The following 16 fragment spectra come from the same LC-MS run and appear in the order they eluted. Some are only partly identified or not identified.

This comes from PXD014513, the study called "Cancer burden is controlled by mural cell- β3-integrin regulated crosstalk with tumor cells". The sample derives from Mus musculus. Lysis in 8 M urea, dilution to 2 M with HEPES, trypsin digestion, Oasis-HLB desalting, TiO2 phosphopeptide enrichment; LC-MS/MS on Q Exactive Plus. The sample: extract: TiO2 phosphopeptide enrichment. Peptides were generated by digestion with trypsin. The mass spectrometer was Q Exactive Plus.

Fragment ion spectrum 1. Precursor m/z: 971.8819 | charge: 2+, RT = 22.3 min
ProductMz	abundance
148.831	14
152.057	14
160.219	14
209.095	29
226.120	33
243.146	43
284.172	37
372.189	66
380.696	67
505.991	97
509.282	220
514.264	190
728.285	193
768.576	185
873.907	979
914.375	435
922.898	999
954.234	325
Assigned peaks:
284.172 → y2
509.282 → y4
243.146 → b2
372.189 → b3
514.264 → b5
226.120 → b2-NH3
922.898 → prec-H3PO4^2+
Proposed peptide: NKEAADT[+79.9663]DVENS[+79.9663]PQHK (probable, 90%)
Share of listed intensity explained: 40%; Bonds covered: 5 of 15; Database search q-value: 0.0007; Protein's organism: Mus musculus

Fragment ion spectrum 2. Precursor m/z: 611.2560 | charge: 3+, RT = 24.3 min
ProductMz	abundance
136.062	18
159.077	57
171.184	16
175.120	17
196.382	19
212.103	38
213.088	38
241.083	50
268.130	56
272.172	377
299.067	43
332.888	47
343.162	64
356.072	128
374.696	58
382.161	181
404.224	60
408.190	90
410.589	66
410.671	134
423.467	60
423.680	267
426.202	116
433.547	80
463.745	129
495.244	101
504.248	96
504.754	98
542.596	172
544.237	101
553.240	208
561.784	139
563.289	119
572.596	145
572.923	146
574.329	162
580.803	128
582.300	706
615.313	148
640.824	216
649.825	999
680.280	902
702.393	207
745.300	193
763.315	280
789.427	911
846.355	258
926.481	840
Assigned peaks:
175.120 → y1
404.224 → y3
574.329 → y5
702.393 → y6
789.427 → y7
926.481 → y8
463.745 → y8^2+
580.803 → y10^2+
615.313 → y11-H3PO4^2+
241.083 → b2-NH3
Proposed peptide: QESC[+57.0215]S[+79.9663]PHHSQGLTQR (secure, 98%)
Share of listed intensity explained: 28%; Bonds covered: 7 of 14; Protein's organism: Mus musculus

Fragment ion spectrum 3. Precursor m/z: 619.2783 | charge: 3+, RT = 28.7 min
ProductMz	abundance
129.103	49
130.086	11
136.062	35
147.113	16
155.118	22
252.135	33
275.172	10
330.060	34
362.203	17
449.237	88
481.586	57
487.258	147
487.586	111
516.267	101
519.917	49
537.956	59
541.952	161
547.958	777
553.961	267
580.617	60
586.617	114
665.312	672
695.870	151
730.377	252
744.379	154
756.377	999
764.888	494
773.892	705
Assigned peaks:
147.113 → y1
275.172 → y2
362.203 → y3
449.237 → y4
665.312 → y6
129.103 → y1-H2O
130.086 → y1-NH3
695.870 → y13-H3PO4^2+
586.617 → prec-H3PO4^3+
Proposed peptide: LSS[+79.9663]LRAS[+79.9663]TSKSESSQK (outside chance, 20%) or LS[+79.9663]SLRAS[+79.9663]TSKSESSQK (outside chance, 15%) or LSS[+79.9663]LRASTS[+79.9663]KSESSQK (outside chance, 15%) or LS[+79.9663]SLRASTS[+79.9663]KSESSQK (outside chance, 10%) or something else (uncertain, 40%)
Too few site-determining ions to place the modification firmly.

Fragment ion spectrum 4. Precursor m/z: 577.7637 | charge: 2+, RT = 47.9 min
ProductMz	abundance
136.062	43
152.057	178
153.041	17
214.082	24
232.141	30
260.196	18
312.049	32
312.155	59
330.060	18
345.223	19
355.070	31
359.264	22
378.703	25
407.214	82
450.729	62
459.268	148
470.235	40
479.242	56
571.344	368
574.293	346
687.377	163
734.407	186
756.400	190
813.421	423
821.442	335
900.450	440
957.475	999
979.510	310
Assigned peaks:
232.141 → y2
345.223 → y3
459.268 → y4
574.293 → y5
687.377 → y6
756.400 → y7-H3PO4
378.703 → y7-H3PO4^2+
813.421 → y8-H3PO4
407.214 → y8-H3PO4^2+
900.450 → y9-H3PO4
450.729 → y9-H3PO4^2+
957.475 → y10-H3PO4
479.242 → y10-H3PO4^2+
Proposed peptide: VGSGS[+79.9663]LDNLGR (secure, 99%)
Share of listed intensity explained: 64%; Bonds covered: 5 of 10; Protein's organism: Mus musculus
Probable co-eluting peptide: SSGTSYPDVLK, charge 2, m/z 577.29; its peaks: y2 260.196, y3 359.264, y5 571.344, y6 734.407, y7 821.442, y9 979.510

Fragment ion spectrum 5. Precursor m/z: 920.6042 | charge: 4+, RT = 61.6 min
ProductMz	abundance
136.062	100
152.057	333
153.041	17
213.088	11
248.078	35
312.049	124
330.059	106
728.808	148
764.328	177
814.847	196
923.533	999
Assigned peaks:
728.808 → y13^2+
764.328 → y14^2+
814.847 → y15^2+
213.088 → b2
Proposed peptide: DPDS[+79.9663]NPYSLLDNTES[+79.9663]DQTADTDASESHHSTNR (outside chance, 10%) or DPDSNPYS[+79.9663]LLDNTES[+79.9663]DQTADTDASESHHSTNR (outside chance, 10%) or DPDS[+79.9663]NPYS[+79.9663]LLDNTESDQTADTDASESHHSTNR (outside chance, 10%) or DPDS[+79.9663]NPYSLLDNT[+79.9663]ESDQTADTDASESHHSTNR (outside chance, 5%) or something else (favoured, 65%)
Too few site-determining ions to place the modification firmly.

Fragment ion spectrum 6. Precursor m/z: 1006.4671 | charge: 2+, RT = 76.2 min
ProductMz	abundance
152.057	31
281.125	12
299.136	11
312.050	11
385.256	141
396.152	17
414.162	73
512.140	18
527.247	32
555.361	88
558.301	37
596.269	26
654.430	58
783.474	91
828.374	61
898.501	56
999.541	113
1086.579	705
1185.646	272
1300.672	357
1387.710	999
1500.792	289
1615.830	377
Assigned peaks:
385.256 → y3
555.361 → y5
654.430 → y6
783.474 → y7
898.501 → y8
999.541 → y9
1086.579 → y10
1185.646 → y11
1300.672 → y12
1387.710 → y13
1500.792 → y14
1615.830 → y15
512.140 → b4
299.136 → b3-H3PO4
414.162 → b4-H3PO4
527.247 → b5-H3PO4
828.374 → b8-H3PO4
Proposed peptide: S[+79.9663]TQDLSDVSTDEVGIPLR (favoured, 80%) or ST[+79.9663]QDLSDVSTDEVGIPLR (outside chance, 15%)
Too few site-determining ions to place the modification firmly.
Protein's organism: Mus musculus

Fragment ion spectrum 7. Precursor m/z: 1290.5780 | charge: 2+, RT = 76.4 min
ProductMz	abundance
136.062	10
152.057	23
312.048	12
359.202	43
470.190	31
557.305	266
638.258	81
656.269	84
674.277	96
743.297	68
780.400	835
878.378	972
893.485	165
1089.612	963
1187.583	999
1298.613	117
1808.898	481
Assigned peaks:
359.202 → y3
557.305 → y5
878.378 → y8
1187.583 → y11
674.277 → b6
780.400 → y8-H3PO4
893.485 → y9-H3PO4
1089.612 → y11-H3PO4
1298.613 → y12-H2O
1808.898 → y18-H3PO4
470.190 → b5-H2O
656.269 → b6-H2O
743.297 → b7-H2O
Proposed peptide: ESSPSWSTDSSLEPVLPGS[+79.9663]PTPSR (probable, 90%)
Share of listed intensity explained: 98%; Bonds covered: 5 of 23; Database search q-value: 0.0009; Protein's organism: Mus musculus

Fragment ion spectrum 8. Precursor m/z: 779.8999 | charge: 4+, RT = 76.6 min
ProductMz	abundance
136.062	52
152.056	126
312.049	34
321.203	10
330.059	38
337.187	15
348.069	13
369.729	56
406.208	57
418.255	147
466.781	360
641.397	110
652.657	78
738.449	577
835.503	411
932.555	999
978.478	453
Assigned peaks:
641.397 → y7
321.203 → y7^2+
738.449 → y8
369.729 → y8^2+
835.503 → y9
418.255 → y9^2+
932.555 → y10
466.781 → y10^2+
337.187 → internal PPAA
Proposed peptide: NSPGLGSLVS[+79.9663]PHGPHMPPAASIPPPPGLGGIK (outside chance, 25%) or NS[+79.9663]PGLGSLVSPHGPHMPPAASIPPPPGLGGIK (outside chance, 20%) or NSPGLGS[+79.9663]LVSPHGPHMPPAASIPPPPGLGGIK (outside chance, 5%) or NSPGLGSLVSPHGPHMPPAAS[+79.9663]IPPPPGLGGIK (outside chance, 5%) or something else (uncertain, 45%)
Too few site-determining ions to place the modification firmly.

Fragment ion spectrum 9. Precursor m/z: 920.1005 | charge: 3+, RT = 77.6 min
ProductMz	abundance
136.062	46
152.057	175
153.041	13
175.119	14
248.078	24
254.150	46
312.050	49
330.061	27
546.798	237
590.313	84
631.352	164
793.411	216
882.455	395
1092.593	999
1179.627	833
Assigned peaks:
175.119 → y1
631.352 → y5
882.455 → y7
1092.593 → y9
546.798 → y9^2+
1179.627 → y10
590.313 → y10^2+
254.150 → b3-H3PO4
Proposed peptide: ALS[+79.9663]YAS[+79.9663]LDKEDLLSPINHNTLQR (uncertain, 50%) or ALS[+79.9663]Y[+79.9663]ASLDKEDLLSPINHNTLQR (outside chance, 20%) or ALSY[+79.9663]AS[+79.9663]LDKEDLLSPINHNTLQR (outside chance, 15%) or something else (outside chance, 15%)
Too few site-determining ions to place the modification firmly.
Protein's organism: Mus musculus

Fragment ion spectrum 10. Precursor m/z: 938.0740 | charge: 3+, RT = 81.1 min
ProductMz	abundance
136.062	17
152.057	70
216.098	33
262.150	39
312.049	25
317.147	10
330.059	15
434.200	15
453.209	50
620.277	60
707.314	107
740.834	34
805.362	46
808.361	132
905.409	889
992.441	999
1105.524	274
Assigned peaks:
262.150 → y2
434.200 → y4
620.277 → y5
707.314 → y6
808.361 → y7
905.409 → y8
453.209 → y8^2+
992.441 → y9
1105.524 → y10
216.098 → b2
317.147 → b3
740.834 → b13-H3PO4^2+
805.362 → b14-H3PO4^2+
Proposed peptide: SQTPQLHFLDT[+79.9663]DDEISPTSWGDSR (uncertain, 60%) or SQT[+79.9663]PQLHFLDTDDEISPTSWGDSR (outside chance, 25%)
Too few site-determining ions to place the modification firmly.
Protein's organism: Mus musculus

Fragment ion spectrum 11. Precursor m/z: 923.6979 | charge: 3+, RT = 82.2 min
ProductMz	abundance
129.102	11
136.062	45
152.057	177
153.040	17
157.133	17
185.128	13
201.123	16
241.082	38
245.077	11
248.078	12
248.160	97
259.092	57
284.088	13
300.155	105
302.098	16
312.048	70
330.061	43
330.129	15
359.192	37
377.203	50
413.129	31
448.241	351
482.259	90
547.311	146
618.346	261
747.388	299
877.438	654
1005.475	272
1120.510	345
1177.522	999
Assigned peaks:
248.160 → y2
377.203 → y3
448.241 → y4
547.311 → y5
618.346 → y6
747.388 → y7
1005.475 → y9
1120.510 → y10
1177.522 → y11
185.128 → b2
300.155 → b3
129.102 → y1-H2O
359.192 → y3-H2O
482.259 → b5-H3PO4
157.133 → a2
241.082 → internal EE-H2O
245.077 → internal DE
259.092 → internal EE
284.088 → internal EGD-H2O
302.098 → internal EGD
330.129 → internal EEA
Proposed peptide: ALDIS[+79.9663]LS[+79.9663]SEEEEEGDEEEAVAETK (uncertain, 40%) or ALDIS[+79.9663]LSS[+79.9663]EEEEEGDEEEAVAETK (outside chance, 35%) or ALDISLS[+79.9663]S[+79.9663]EEEEEGDEEEAVAETK (outside chance, 20%)
Too few site-determining ions to place the modification firmly.
Protein's organism: Mus musculus

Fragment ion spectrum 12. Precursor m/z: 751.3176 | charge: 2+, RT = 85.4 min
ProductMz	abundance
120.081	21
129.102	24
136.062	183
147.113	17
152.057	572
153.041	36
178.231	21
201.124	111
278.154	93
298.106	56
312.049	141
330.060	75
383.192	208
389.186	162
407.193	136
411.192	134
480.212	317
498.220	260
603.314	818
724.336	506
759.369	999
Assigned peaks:
147.113 → y1
278.154 → y2
407.193 → y3
603.314 → y5
298.106 → b3
411.192 → b4
498.220 → b5
129.102 → y1-H2O
389.186 → y3-H2O
759.369 → y7-H3PO4
480.212 → b5-H2O
383.192 → a4
201.124 → internal LS
120.081 → Imm-F
Proposed peptide: [-17.0265]-QADLSFSS[+79.9663]PVEMK (favoured, 75%) or [-17.0265]-QADLSFS[+79.9663]SPVEMK (outside chance, 20%)
Too few site-determining ions to place the modification firmly.
Protein's organism: Mus musculus

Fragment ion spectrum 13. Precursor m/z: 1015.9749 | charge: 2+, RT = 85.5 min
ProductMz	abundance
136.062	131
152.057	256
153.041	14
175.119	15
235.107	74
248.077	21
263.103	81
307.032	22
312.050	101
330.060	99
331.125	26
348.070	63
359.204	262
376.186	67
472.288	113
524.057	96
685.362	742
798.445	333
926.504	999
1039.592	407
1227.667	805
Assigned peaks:
175.119 → y1
359.204 → y3
472.288 → y4
263.103 → b2
376.186 → b3
685.362 → y7-H3PO4
798.445 → y8-H3PO4
926.504 → y10-H3PO4
1039.592 → y11-H3PO4
1227.667 → y13-H3PO4
235.107 → a2
331.125 → internal SNE
Proposed peptide: DFLSNETSLGAIGSS[+79.9663]LPSR (uncertain, 50%) or DFLSNETSLGAIGS[+79.9663]SLPSR (uncertain, 50%)
Too few site-determining ions to place the modification firmly.
Protein's organism: Mus musculus

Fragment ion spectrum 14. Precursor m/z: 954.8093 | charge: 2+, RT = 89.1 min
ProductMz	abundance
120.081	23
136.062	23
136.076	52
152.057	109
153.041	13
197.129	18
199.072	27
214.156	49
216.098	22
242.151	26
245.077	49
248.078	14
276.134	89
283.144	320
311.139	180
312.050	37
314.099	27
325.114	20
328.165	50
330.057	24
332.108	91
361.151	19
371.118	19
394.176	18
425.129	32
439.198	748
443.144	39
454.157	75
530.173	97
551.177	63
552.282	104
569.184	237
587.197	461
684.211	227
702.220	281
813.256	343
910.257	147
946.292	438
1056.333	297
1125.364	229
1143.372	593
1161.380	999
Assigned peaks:
311.139 → b2
439.198 → b3
552.282 → b4
245.077 → y2-H2O
332.108 → y3-H3PO4
283.144 → a2
946.292 → prec-NH3^2+
120.081 → Imm-F
136.076 → Imm-Y
Proposed peptide: YFQIS[+79.9663]QDEDGSES[+79.9663]ED (uncertain, 50%) or YFQISQDEDGS[+79.9663]ES[+79.9663]ED (outside chance, 25%) or YFQIS[+79.9663]QDEDGS[+79.9663]ESED (outside chance, 15%)
Too few site-determining ions to place the modification firmly.
Protein's organism: Mus musculus

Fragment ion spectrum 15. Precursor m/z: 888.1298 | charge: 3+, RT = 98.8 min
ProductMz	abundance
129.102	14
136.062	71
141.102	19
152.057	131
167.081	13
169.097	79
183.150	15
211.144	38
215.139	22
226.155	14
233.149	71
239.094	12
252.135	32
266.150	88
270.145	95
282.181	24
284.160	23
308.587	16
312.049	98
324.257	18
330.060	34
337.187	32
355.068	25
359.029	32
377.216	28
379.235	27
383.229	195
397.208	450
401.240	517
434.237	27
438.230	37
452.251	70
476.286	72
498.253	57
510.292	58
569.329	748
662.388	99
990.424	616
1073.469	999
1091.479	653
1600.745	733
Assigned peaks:
233.149 → y2
401.240 → y4
569.329 → y6
226.155 → b2
990.424 → b9
1091.479 → b10
215.139 → y2-H2O
383.229 → y4-H2O
1073.469 → b10-H2O
141.102 → internal PA-CO
169.097 → internal PA
183.150 → internal LP-CO
211.144 → internal LP
252.135 → internal TPA-H2O
266.150 → internal PAP
270.145 → internal TPA
282.181 → internal PAL
284.160 → internal PSV
337.187 → internal PAPA
397.208 → internal PALD
452.251 → internal PSVPA
510.292 → internal PALDL
Proposed peptide: KPS[+79.9663]PTQAAETPALDLPLPSVPAPATL (favoured, 80%) or KPSPT[+79.9663]QAAETPALDLPLPSVPAPATL (outside chance, 10%)
Too few site-determining ions to place the modification firmly.
Protein's organism: Mus musculus

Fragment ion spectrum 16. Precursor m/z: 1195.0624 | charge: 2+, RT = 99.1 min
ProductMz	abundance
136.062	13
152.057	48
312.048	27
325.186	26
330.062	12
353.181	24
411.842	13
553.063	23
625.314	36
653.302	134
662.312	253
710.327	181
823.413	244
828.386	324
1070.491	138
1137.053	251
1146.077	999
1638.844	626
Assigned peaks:
662.312 → y5
353.181 → b4
653.302 → b6
710.327 → b7
823.413 → b8
828.386 → y7-H3PO4
1070.491 → y9-H3PO4
1638.844 → y15-H3PO4
325.186 → a4
625.314 → a6
1146.077 → prec-H3PO4^2+
Proposed peptide: [-17.0265]-QGAIYHGLATLLNQPS[+79.9663]PMMQR (probable, 90%)
Share of listed intensity explained: 88%; Bonds covered: 5 of 20; Protein's organism: Mus musculus